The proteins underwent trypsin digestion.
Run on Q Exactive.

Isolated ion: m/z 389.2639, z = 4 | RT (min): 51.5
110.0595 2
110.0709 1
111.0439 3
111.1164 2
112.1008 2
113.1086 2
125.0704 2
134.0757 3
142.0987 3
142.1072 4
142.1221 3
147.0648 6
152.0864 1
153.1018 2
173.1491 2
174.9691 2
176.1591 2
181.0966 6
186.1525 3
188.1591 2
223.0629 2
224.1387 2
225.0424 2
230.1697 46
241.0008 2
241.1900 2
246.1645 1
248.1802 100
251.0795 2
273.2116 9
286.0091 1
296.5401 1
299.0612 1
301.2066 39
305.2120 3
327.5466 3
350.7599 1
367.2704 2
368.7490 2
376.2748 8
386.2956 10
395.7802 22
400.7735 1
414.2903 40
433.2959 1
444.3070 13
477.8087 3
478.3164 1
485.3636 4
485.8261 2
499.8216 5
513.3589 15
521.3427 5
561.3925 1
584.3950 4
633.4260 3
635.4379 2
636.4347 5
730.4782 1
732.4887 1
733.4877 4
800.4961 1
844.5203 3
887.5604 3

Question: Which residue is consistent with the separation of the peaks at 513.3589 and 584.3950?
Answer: A difference of 71.0361 is observed; it matches alanine (A), residue mass 71.0371.

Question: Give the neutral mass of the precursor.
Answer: 1553.026 Da, calculated as (m/z − 1.00728) × 4.

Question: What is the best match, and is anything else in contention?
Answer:
1. (tmt)-ALVAT(-h2o)PGK(tmt)K(tmt) (prob. 0.90)

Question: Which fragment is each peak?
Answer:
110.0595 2 n/a
110.0709 1 n/a
111.0439 3 n/a
111.1164 2 n/a
112.1008 2 n/a
113.1086 2 n/a
125.0704 2 n/a
134.0757 3 n/a
142.0987 3 n/a
142.1072 4 n/a
142.1221 3 n/a
147.0648 6 n/a
152.0864 1 n/a
153.1018 2 int. T(-h2o)P-CO
173.1491 2 n/a
174.9691 2 n/a
176.1591 2 n/a
181.0966 6 int. T(-h2o)P
186.1525 3 n/a
188.1591 2 n/a
223.0629 2 n/a
224.1387 2 n/a
225.0424 2 n/a
230.1697 46 cleaved tag
241.0008 2 n/a
241.1900 2 n/a
246.1645 1 n/a
248.1802 100 n/a
251.0795 2 n/a
273.2116 9 a(1)
286.0091 1 n/a
296.5401 1 y(4)+++
299.0612 1 n/a
301.2066 39 b(1)
305.2120 3 n/a
327.5466 3 n/a
350.7599 1 n/a
367.2704 2 y(2)++
368.7490 2 n/a
376.2748 8 y(1)
386.2956 10 a(2)
395.7802 22 y(3)++
400.7735 1 n/a
414.2903 40 b(2)
433.2959 1 n/a
444.3070 13 y(4)++
477.8087 3 n/a
478.3164 1 n/a
485.3636 4 a(3)
485.8261 2 y(5)++
499.8216 5 n/a
513.3589 15 b(3)
521.3427 5 y(6)++
561.3925 1 n/a
584.3950 4 b(4)
633.4260 3 n/a
635.4379 2 n/a
636.4347 5 n/a
730.4782 1 n/a
732.4887 1 n/a
733.4877 4 n/a
800.4961 1 n/a
844.5203 3 n/a
887.5604 3 n/a

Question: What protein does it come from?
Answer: Nucleolin (NCL, P19338), residues 117 to 125.

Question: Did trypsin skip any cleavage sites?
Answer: Missed cleavages: 1; C-terminal to K8.

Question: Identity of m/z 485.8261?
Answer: The annotation at m/z 485.8261 is y(5)++, which stands for the last 5 residues (TPGKK), charge 2+.